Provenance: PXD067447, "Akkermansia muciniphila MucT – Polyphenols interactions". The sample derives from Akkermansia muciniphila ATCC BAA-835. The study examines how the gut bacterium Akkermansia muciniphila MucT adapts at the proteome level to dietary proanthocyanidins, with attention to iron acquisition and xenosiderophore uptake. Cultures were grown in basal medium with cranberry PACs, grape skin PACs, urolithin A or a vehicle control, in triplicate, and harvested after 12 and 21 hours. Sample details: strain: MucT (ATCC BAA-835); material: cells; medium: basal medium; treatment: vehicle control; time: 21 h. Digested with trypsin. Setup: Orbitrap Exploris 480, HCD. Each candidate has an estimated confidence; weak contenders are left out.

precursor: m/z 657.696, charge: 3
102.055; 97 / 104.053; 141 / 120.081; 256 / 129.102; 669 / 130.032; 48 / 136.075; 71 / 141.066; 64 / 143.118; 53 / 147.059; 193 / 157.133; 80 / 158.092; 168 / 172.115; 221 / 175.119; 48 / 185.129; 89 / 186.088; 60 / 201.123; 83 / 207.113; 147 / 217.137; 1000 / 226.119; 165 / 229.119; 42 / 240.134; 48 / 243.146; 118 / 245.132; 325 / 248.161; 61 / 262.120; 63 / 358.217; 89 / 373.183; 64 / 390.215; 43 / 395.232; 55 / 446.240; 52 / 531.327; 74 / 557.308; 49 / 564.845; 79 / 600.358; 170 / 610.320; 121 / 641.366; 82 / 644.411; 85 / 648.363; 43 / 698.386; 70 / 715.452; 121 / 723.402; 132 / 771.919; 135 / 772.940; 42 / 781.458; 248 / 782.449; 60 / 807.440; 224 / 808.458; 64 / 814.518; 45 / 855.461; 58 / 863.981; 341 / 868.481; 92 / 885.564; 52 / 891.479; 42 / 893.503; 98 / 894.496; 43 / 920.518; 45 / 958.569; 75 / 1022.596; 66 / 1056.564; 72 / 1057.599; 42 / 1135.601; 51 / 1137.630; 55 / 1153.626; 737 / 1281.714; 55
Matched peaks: 104.05: M immonium | 120.08: F immonium | 129.10: y1-H2O | 136.08: Y immonium | 157.13: internal LA-CO | 185.13: internal LA | 201.12: internal LS | 217.14: a2 | 243.15: internal NK | 245.13: b2 | 248.16: y2 | 262.12: internal FN | 358.22: b3 | 390.22: internal FNK | 395.23: y3 | 446.24: internal LAFN | 610.32: y5 | 641.37: y11++ | 698.39: y12++ | 723.40: y6 | 771.92: y13++ | 807.44: y14++ | 855.46: y15-NH3++ | 863.98: y15++ | 893.50: y8 | 920.52: y16++ | 1056.56: y9 | 1135.60: b10 | 1153.63: y10 | 1281.71: y11
Best hit: MILAFNKPYGILSQFTK, firm, 99%
PTMs: none | Elemental formula: C94H147N21O23S | Intensity explained: 65% | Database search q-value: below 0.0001 | Order not shown by the fragments: S13-Q14, T16-K17